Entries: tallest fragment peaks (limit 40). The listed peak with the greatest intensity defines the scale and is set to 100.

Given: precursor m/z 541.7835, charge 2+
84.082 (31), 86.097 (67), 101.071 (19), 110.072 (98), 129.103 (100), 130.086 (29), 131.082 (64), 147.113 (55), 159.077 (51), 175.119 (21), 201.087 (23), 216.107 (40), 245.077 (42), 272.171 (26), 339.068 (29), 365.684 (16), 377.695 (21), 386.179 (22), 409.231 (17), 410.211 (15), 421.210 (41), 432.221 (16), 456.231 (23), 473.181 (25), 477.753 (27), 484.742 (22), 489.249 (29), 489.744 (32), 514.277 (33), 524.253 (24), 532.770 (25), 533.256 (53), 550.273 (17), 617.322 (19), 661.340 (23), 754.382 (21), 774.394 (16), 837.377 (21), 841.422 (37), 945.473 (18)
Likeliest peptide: GALSHNEQVK
Conf.: confident, 99%
Formula: C45H75N15O16 | Calculated monoisotopic mass: 1081.5516 Da | Mass error: +0.8 ppm | Matched intensity: 47% | Cleavages seen: 6 of 9 | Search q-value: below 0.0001 | Precursor neutral mass: 1081.552 Da
Ion assignments: 84.082 (immonium K-NH3), 86.097 (immonium L/I), 101.071 (a2), 110.072 (immonium H), 129.103 (y1-H2O), 130.086 (y1-NH3), 147.113 (y1), 377.695 (y6++), 421.210 (y7++), 477.753 (y8++), 532.770 (precursor-H2O++), 617.322 (y5), 754.382 (y6), 837.377 (b8), 841.422 (y7)

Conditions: The enzyme used for digestion was trypsin. Spectra were recorded on Q Exactive HF-X using HCD fragmentation.